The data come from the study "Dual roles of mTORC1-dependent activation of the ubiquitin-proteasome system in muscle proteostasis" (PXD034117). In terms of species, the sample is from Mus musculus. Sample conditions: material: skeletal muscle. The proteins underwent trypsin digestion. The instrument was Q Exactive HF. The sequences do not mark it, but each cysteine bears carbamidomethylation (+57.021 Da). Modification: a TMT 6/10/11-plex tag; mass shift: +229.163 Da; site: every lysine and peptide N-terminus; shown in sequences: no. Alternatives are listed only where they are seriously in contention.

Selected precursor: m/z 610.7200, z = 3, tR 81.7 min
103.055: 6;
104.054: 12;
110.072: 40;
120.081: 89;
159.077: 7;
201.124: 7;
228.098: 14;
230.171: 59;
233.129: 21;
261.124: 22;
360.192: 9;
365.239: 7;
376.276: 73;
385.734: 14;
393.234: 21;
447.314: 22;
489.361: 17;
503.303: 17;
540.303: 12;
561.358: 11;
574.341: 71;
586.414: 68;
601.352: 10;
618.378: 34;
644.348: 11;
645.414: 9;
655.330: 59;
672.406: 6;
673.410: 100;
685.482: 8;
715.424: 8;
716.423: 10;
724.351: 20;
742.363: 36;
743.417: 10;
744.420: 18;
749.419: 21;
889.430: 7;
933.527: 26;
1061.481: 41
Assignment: SSVAVPYVIVPLK (highly likely, 90%)
Modified residues: only the fixed ones; Calculated monoisotopic mass: 1829.1432 Da; Error: -2.7 ppm; Matched intensity: 44%; Backbone bonds with an ion: 8 of 12; Measured neutral mass: 1829.138 Da
Peak identities: 673.410 (b5) | 376.276 (y1) | 574.341 (b4) | 586.414 (y3) | 230.171 (tag ion) | 933.527 (b7) | 503.303 (b3) | 489.361 (y2) | 360.192 (internal VPY) | 645.414 (a5) | 685.482 (y4)
Probably mixed in: YFDSFGDLSSASAIMGNAK (4+), giving 447.314 (y2) | 540.303 (b2) | 561.358 (y3) | 618.378 (y4) | 655.330 (b3) | 742.363 (b4) | 749.419 (y5) | 889.430 (b5) | 1061.481 (b7)